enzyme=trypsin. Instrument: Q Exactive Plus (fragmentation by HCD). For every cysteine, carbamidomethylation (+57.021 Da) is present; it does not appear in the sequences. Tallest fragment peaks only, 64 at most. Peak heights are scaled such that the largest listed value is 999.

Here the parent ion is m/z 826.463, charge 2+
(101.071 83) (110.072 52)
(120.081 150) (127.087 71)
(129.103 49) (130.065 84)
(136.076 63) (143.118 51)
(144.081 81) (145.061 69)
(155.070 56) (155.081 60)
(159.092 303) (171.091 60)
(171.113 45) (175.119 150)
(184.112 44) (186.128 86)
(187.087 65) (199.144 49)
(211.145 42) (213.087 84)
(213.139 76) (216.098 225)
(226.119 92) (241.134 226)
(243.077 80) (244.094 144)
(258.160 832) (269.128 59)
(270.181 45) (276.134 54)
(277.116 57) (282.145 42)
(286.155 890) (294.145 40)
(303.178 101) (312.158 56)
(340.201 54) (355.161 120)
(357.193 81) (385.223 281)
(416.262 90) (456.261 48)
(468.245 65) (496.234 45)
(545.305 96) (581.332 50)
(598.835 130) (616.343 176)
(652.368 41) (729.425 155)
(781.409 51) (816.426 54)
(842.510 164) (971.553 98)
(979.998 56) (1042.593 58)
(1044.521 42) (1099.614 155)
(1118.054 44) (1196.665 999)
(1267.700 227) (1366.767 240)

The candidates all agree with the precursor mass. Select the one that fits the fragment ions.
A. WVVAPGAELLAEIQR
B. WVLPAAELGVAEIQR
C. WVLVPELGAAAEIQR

Candidate A, WVVAPGAELLAEIQR. Matches among the b and y ions: 17 for A, 7 for B and 7 for C.

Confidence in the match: firm, 99%
Fragment assignments: 101.07 -> immonium Q | 127.09 -> int PG-CO | 143.12 -> int VA-CO | 155.08 -> int PG | 159.09 -> immonium W | 171.11 -> int VA | 175.12 -> y(1) | 199.14 -> int VV | 226.12 -> int APG | 258.16 -> a(2) | 270.18 -> int VVA | 286.16 -> b(2) | 303.18 -> y(2) | 355.16 -> int PGAE | 385.22 -> b(3) | 416.26 -> y(3) | 456.26 -> b(4) | 468.25 -> int PGAEL | 545.31 -> y(4) | 581.33 -> int PGAELL | 598.84 -> y(11)++ | 616.34 -> y(5) | 729.43 -> y(6) | 842.51 -> y(7) | 971.55 -> y(8) | 1042.59 -> y(9) | 1099.61 -> y(10) | 1196.67 -> y(11) | 1267.70 -> y(12) | 1366.77 -> y(13)